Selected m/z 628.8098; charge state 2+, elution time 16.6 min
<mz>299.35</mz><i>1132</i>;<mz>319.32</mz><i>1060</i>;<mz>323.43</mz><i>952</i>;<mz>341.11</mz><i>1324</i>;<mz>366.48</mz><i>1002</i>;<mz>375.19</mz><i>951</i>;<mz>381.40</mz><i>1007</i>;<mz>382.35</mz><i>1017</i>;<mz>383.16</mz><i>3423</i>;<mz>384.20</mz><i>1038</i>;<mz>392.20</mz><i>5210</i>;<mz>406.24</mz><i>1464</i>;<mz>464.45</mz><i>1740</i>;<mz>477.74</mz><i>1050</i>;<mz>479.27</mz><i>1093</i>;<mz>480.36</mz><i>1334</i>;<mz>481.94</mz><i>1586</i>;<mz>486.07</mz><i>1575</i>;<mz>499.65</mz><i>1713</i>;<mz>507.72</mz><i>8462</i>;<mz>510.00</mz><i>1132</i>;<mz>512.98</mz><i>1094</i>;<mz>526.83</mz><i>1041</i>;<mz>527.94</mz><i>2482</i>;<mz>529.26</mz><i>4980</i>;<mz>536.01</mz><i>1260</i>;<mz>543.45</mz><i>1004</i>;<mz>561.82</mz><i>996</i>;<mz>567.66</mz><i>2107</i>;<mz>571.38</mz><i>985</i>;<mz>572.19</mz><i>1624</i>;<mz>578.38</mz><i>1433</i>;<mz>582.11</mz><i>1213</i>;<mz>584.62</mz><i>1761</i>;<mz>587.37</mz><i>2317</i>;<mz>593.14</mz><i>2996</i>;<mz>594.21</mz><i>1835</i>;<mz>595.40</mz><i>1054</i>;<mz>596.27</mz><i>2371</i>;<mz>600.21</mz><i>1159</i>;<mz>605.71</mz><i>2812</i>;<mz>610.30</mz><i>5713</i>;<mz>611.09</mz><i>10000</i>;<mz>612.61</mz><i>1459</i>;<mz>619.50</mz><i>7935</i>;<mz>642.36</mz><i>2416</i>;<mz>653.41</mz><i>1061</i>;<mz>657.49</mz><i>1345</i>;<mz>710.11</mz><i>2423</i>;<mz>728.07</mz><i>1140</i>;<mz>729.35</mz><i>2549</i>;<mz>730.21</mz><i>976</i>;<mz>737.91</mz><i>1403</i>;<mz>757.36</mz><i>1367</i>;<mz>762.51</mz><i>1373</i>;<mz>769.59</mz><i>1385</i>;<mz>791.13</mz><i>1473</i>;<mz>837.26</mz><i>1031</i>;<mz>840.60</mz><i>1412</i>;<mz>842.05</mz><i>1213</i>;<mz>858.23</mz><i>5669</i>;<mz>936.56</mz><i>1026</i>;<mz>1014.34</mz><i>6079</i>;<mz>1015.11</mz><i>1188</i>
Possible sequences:
* IEGVESLHGC[Carbamidomethyl]R | firm, 99%
Calculated mass: 1255.5979 Da
Intensity explained: 34%
Bonds covered: 7 of 10
Protein: UDP-N-acetylglucosamine 1-carboxyvinyltransferase (murA, A0A2T5IF24)
Protein positions: 219-229
Residues the ladder does not order: I1-E2, G9-R11
Assignments: 375.19: y3-NH3, 392.20: y3, 479.27: y8++, 507.72: y9++, 529.26: y4, 619.50: p-H2O++, 642.36: y5, 729.35: y6, 730.21: y6 iso1, 858.23: y7, 1014.34: y9

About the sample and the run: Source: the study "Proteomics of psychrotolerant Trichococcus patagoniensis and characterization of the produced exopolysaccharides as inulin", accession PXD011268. The sample is from Trichococcus patagoniensis. Sample conditions: strain: DSM 18806T; material: cells; treatment: growth at 0 °C; extract: French press lysate, in-gel tryptic digest; fraction: gel slice c. Peptides were generated by digestion with trypsin. Spectra from LTQ Orbitrap, fragmentation method CID. Low-resolution MS/MS; allow 0.5 m/z on fragment masses.